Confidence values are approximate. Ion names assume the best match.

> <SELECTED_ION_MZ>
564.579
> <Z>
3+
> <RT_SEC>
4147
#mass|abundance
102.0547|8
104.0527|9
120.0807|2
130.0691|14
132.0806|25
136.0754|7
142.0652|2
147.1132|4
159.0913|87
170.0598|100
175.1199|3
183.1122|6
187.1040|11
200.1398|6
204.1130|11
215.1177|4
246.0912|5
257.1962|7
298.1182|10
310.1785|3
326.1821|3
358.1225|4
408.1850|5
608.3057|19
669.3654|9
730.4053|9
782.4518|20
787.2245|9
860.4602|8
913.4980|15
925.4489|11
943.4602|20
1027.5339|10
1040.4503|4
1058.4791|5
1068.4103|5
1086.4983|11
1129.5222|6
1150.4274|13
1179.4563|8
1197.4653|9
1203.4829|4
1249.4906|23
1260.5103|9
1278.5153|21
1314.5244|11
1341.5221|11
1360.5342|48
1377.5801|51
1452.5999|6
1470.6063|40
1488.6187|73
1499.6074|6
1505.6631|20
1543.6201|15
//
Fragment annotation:
159.0913: W immonium
1488.6187: y13-17
1377.5801: y12
1360.5342: y12-17
1278.5153: y11
1505.6631: y13
608.3057: y5
298.1182: b2-17
1260.5103: y11-18
787.2245: b6
136.0754: Y immonium
1129.5222: y10
1058.4791: y9
147.1132: y1
310.1785: y2
What it could be:
#1 WQVC(mmts)ADAILPSNYK + a calcium ion in place of two protons (+37.947 Da) (site open)	90%
Protein match: Vitellogenin (EOD39_13742, A0A662YPA3)
Location: 1105-1118
Precursor neutral mass: 1690.715 Da

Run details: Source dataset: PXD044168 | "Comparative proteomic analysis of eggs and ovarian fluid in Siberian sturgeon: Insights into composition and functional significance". The biological source of the sample is Acipenser baerii. Protease for the digest: trypsin. Instrument for these spectra: Orbitrap Exploris 480.